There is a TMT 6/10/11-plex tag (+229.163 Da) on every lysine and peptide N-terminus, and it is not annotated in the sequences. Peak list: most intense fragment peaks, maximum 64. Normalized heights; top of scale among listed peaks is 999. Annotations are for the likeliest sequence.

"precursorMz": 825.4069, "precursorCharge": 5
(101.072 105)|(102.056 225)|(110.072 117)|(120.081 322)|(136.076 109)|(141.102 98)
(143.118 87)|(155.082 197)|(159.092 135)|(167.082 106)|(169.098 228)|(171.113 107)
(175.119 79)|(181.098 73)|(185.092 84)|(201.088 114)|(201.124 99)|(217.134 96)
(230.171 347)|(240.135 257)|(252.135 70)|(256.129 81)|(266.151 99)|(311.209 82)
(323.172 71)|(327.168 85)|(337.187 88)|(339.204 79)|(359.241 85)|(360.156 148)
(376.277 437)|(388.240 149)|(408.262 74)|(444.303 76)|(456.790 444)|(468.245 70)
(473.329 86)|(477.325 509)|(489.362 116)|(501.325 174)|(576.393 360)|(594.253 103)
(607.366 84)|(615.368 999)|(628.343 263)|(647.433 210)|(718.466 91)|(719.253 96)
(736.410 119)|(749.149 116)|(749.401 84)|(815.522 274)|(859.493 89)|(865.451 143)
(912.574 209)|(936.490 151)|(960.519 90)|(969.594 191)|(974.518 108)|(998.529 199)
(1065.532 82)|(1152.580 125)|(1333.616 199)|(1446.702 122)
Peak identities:
imm. Q	101.072
imm. E	102.056
imm. Y	136.076
imm. W	159.092
y1	175.119
intact tag	230.171
y5^2+	266.151
y3	359.241
b2	444.303
b3	607.366
y6	628.343
b4	736.410
b5	865.451
b6	936.490
b7	1065.532
y11	1152.580
Rank 1: TLYEEAEEASDISQQVANLAISPTT[+79.9663]PGPSWPGDALR - less likely or TLYEEAEEASDISQQVANLAIS[+79.9663]PTTPGPSWPGDALR - less likely or TLYEEAEEAS[+79.9663]DISQQVANLAISPTTPGPSWPGDALR - less likely or TLYEEAEEASDIS[+79.9663]QQVANLAISPTTPGPSWPGDALR - less likely
The site of the modification is ambiguous.
Source protein: Neurochondrin (Ncdn, Q9Z0E0)
Protein positions: 427-462
Taxon: Mus musculus
Precursor neutral mass: 4121.998 Da

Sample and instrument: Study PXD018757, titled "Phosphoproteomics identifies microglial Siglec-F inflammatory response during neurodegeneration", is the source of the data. Sample species: Mus musculus. Phosphoproteomics of mouse models of neurodegeneration (CK-p25, 5XFAD, Tau P301S) in hippocampus and cortex, compared with wild-type or control mice. TMT-multiplexed peptides were enriched for phosphotyrosine, MAPK/CDK substrate motifs or global phosphopeptides. Experimental condition: method: TMT labelled, phosphopeptide enrichment, LC-MS/MS. Proteolysis: trypsin. Precursor fragmentation: HCD.